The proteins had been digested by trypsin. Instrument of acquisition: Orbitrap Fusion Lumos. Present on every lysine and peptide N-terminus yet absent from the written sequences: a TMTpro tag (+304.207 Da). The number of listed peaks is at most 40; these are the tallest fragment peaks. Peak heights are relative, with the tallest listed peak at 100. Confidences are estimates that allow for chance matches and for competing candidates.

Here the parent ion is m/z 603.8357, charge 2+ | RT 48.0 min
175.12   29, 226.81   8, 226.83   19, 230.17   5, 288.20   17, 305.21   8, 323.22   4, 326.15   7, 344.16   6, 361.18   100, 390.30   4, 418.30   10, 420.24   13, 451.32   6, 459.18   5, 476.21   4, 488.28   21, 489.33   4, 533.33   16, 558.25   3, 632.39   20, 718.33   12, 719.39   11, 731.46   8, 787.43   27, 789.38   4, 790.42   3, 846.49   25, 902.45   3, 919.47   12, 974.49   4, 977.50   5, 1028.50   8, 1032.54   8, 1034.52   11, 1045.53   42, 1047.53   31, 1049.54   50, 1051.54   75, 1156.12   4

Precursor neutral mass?
The neutral mass is 1205.657 Da, from (m/z − 1.00728) × 2.

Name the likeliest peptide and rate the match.
DLVVDGER (prob. 0.99)

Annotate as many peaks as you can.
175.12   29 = y1, 226.81   8 = n/a, 226.83   19 = n/a, 230.17   5 = n/a, 288.20   17 = n/a, 305.21   8 = tag ion, 323.22   4 = n/a, 326.15   7 = n/a, 344.16   6 = y3-NH3, 361.18   100 = y3, 390.30   4 = n/a, 418.30   10 = n/a, 420.24   13 = b1, 451.32   6 = n/a, 459.18   5 = y4-NH3, 476.21   4 = y4, 488.28   21 = n/a, 489.33   4 = n/a, 533.33   16 = b2, 558.25   3 = y5-NH3, 632.39   20 = b3, 718.33   12 = n/a, 719.39   11 = n/a, 731.46   8 = b4, 787.43   27 = y7, 789.38   4 = n/a, 790.42   3 = n/a, 846.49   25 = b5, 902.45   3 = n/a, 919.47   12 = n/a, 974.49   4 = n/a, 977.50   5 = n/a, 1028.50   8 = n/a, 1032.54   8 = n/a, 1034.52   11 = n/a, 1045.53   42 = n/a, 1047.53   31 = n/a, 1049.54   50 = n/a, 1051.54   75 = n/a, 1156.12   4 = n/a

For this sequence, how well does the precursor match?
Calculated m/z: 603.8361; error: -0.7 ppm.